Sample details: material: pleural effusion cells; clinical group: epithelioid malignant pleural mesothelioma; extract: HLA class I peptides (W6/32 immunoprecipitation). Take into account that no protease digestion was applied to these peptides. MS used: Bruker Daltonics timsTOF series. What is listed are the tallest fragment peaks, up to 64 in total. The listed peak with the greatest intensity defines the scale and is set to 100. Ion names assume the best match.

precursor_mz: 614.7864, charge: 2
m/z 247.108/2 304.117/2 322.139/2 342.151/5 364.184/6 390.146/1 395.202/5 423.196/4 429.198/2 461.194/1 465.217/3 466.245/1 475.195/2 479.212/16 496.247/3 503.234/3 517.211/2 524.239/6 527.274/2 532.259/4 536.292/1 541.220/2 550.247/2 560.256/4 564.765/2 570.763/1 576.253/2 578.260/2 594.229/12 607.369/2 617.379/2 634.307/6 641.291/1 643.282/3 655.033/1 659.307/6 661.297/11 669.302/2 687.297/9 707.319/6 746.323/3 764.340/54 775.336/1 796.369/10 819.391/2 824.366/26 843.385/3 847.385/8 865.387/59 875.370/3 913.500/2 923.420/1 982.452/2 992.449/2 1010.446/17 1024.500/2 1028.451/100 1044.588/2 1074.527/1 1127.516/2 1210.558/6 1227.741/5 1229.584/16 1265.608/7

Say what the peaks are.
m/z 1028.451: y8
m/z 865.387: y7
m/z 764.340: y6
m/z 1010.446: y8-H2O
m/z 479.212: y3
m/z 594.229: y4
m/z 847.385: y7-H2O
m/z 707.319: y5
m/z 364.184: b3
m/z 342.151: y2
m/z 423.196: internal GIDH
m/z 503.234: internal IDHH
m/z 746.323: y6-H2O
m/z 1127.516: y9
m/z 322.139: internal YTG
m/z 461.194: y3-H2O
m/z 390.146: internal DHH

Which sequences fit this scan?
TVYTGIDHHW, almost certain

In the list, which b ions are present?
b3.

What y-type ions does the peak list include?
y2, y3, y4, y5, y6, y7, y8 and y9.